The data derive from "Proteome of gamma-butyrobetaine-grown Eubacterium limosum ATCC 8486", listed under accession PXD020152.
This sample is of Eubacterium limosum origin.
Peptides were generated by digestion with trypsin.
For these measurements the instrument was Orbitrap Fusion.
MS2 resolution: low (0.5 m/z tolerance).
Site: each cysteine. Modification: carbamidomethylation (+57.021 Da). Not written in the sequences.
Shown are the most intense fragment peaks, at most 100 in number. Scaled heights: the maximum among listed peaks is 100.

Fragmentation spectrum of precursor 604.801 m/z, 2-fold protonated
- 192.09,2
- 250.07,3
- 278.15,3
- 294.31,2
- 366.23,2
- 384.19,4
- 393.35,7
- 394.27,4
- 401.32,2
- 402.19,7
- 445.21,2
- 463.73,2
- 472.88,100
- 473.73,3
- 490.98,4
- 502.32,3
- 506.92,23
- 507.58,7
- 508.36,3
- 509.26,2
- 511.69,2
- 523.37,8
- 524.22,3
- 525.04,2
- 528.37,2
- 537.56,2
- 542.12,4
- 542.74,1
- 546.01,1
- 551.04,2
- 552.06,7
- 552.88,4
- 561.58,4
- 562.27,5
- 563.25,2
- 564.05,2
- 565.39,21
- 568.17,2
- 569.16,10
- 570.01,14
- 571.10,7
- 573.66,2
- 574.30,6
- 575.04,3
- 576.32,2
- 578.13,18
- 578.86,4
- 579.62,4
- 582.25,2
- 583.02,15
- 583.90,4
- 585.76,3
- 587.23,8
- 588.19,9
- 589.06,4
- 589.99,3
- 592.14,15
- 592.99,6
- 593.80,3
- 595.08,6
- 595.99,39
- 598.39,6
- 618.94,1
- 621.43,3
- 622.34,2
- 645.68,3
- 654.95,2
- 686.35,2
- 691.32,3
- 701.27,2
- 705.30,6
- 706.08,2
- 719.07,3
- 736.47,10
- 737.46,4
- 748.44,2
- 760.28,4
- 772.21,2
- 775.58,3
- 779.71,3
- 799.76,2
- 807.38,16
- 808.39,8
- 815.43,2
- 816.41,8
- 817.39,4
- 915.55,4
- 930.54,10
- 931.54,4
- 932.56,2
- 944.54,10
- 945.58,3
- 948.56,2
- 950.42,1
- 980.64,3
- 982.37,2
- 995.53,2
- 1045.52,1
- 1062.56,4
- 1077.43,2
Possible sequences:
* YTHADLDVFK (confidence 99%)
Mods: none
Chemical formula: C56H81N13O17
Bonds covered: 8 of 9
Marked peaks: 294.31: y2, 384.19: b3-H2O, 393.35: y3, 402.19: b3, 472.88: y8(2+), 523.37: y9(2+), 588.19: b5, 589.06: b5 isotope, 595.99: precursor-H2O(2+), 621.43: y5, 736.47: y6, 737.46: y6 isotope, 807.38: y7, 808.39: y7 isotope, 816.41: b7, 817.39: b7 isotope, 915.55: b8, 944.54: y8, 945.58: y8 isotope, 1062.56: b9